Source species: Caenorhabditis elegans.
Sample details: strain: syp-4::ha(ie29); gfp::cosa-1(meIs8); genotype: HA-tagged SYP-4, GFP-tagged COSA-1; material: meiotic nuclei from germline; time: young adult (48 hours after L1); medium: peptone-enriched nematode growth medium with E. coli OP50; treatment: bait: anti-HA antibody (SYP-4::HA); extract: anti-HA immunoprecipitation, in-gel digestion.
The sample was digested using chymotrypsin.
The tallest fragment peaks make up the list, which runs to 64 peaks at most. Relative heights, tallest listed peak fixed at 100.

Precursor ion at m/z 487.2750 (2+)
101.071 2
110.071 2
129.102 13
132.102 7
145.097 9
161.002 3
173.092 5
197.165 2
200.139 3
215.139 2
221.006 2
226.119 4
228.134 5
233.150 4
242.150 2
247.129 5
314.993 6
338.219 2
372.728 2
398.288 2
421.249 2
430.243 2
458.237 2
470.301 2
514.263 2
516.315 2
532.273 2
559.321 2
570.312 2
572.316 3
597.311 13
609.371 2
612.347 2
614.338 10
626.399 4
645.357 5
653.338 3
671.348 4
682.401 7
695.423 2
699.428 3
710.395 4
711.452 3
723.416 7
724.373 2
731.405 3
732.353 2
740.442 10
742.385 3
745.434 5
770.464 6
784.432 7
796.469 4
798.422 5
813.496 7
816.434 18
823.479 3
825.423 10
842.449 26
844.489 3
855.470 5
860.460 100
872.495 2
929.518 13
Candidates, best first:
* TARERIDL (99%)
PTMs: none
Elemental formula: C40H72N14O14
Theoretical neutral mass: 972.5352 Da
Precursor mass error: +0.2 ppm
Bonds covered: 7 of 7
Organism: Caenorhabditis elegans
Measured neutral mass: 972.535 Da
Stretches of unproven order: none
Interpreted peaks: b7 at 842.449, b5-17 at 597.311, b5 at 614.338, b7-17 at 825.423, a2 at 145.097, y6-17 at 784.432, y1 at 132.102, y5 at 645.357, y7-17 at 855.470, b2 at 173.092, y2 at 247.129, b6-17 at 710.395, y4 at 516.315, a4 at 430.243, y7 at 872.495, b4 at 458.237, internal ERID at 514.263